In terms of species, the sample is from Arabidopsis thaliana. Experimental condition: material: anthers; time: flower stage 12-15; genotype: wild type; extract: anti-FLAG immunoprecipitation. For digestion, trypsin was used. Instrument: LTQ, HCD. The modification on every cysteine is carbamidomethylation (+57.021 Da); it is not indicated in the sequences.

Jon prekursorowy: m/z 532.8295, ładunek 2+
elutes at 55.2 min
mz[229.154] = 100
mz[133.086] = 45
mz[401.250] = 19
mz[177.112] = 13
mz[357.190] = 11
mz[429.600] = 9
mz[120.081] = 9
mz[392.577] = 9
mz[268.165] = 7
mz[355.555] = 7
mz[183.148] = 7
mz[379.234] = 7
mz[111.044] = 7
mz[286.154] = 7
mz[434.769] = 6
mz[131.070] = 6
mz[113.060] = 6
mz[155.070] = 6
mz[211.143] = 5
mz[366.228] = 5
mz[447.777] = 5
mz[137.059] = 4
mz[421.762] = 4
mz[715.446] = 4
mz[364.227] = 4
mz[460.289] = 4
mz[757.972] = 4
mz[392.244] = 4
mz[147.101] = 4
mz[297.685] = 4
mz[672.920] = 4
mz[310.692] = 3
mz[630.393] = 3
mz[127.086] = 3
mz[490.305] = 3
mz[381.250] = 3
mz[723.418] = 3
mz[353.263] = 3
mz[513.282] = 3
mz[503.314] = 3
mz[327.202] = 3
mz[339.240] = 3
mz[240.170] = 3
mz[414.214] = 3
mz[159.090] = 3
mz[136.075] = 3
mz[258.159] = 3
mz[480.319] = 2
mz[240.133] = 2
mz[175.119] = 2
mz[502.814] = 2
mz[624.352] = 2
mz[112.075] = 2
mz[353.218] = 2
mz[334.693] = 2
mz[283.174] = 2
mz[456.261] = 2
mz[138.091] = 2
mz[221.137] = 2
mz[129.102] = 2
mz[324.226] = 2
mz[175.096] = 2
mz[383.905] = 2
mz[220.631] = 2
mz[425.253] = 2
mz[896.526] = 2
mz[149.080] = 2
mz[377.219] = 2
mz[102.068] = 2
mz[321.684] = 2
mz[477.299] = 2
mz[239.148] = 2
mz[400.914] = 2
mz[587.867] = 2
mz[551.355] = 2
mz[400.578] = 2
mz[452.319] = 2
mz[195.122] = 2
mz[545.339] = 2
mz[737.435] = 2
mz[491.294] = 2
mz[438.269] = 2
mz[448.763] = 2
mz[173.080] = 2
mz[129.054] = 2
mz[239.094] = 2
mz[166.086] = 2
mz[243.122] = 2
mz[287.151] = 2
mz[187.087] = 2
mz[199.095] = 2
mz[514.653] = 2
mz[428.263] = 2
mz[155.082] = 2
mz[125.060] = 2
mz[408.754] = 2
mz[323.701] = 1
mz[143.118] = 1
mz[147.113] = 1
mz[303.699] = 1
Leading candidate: VWAVGPIIPL, about even, 50% or VWAVGPILPL, about even, 50%
Mass alone cannot separate the I and L versions.
Precursor neutral mass: 1063.644 Da
Matched peaks (best match):
ion	m/z
immonium W	159.090
y2-18	211.143
y2	229.154
a2	258.159
internal GPI	268.165
b2	286.154
y3-18	324.226
b3	357.190
internal GPII	381.250
internal WAVG	414.214
a4	428.263
b4	456.261
b5	513.282
b7	723.418